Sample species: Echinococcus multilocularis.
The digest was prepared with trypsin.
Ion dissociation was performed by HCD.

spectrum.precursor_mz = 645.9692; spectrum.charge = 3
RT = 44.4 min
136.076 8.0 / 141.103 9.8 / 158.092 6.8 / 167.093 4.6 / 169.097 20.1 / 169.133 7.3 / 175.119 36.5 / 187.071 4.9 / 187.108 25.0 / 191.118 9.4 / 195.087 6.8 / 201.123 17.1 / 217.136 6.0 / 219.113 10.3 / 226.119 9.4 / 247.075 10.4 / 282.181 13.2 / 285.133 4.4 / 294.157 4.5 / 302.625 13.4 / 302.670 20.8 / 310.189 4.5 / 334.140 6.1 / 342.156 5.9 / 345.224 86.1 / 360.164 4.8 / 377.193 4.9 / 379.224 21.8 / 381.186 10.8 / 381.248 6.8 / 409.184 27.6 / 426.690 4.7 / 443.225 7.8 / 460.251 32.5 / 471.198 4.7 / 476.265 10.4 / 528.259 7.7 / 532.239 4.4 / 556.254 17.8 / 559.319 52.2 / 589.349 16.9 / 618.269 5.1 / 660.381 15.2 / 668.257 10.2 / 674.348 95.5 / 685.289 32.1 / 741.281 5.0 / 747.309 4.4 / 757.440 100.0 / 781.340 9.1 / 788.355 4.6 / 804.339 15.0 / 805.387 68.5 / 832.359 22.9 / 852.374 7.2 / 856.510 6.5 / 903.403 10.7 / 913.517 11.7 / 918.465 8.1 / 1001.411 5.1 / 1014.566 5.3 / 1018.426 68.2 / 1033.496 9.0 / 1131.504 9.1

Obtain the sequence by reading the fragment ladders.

The neutral mass is 1934.886 Da for the 3+ precursor at m/z 645.9692.

Start at 19.018 (water plus a proton) and follow the y series from the C-terminus:
y1 175.119: +156.101 = R
y3 345.224: +170.105 = a gap consistent with A + V, or G + L/I
y4 460.251: +115.027 = D
y5 559.319: +99.068 = V
y6 674.348: +115.029 = D
y7 805.387: +131.039 = M
y8 918.465: +113.078 = L/I
y9 1033.496: +115.031 = D
Spacing between the final y ion and MH+: 902.40 = a gap of unknown composition

b ladder from the N-terminus, baseline proton = 1.007:
b(n) 409.184: +408.177 = a gap of unknown composition
b(n) 556.254: +147.070 = F
b(n) 685.289: +129.035 = E
b(n) 832.359: +147.070 = F
b(n) 903.403: +71.044 = A
b(n) 1018.426: +115.023 = D
b(n) 1131.504: +113.078 = L/I

Result: <408.177>FEFADLMDVD<170.105>R, incomplete where a mass is shown. Read L as L or I.

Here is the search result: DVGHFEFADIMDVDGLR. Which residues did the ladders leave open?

The gap of 408.177 is DVGH, calculated 408.176.
The gap of 170.105 is GL, calculated 170.106.
The whole peptide comes to 1934.883 Da, against 1934.886 measured.

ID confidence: confident
Interpreted peaks: [(674.348, "y6"), (345.224, "y3"), (805.387, "y7"), (1018.426, "b9"), (559.319, "y5"), (175.119, "y1"), (460.251, "y4"), (685.289, "b6"), (409.184, "b4"), (187.108, "a2"), (832.359, "b7"), (556.254, "b5"), (381.186, "a4"), (903.403, "b8"), (247.075, "internal MD"), (1131.504, "b10"), (1033.496, "y9"), (918.465, "y8"), (443.225, "y4-NH3"), (528.259, "a5"), (158.092, "y1-NH3"), (195.087, "internal GH"), (334.140, "b6-H2O(2+)"), (342.156, "internal GHF"), (187.071, "internal AD"), (471.198, "internal GHFE"), (788.355, "y7-NH3"), (167.093, "internal GH-CO"), (294.157, "internal VGH"), (285.133, "internal HF")]
Likely also present: FAMC[Carbamidomethyl]SAIAATGVPALVMAR, 3+, precursor 646.33. Ions: b2 219.113, y4 476.265, y5 589.349, y6 660.381, b6 668.257, y7 757.440, b7 781.340, b8 852.374, y8 856.510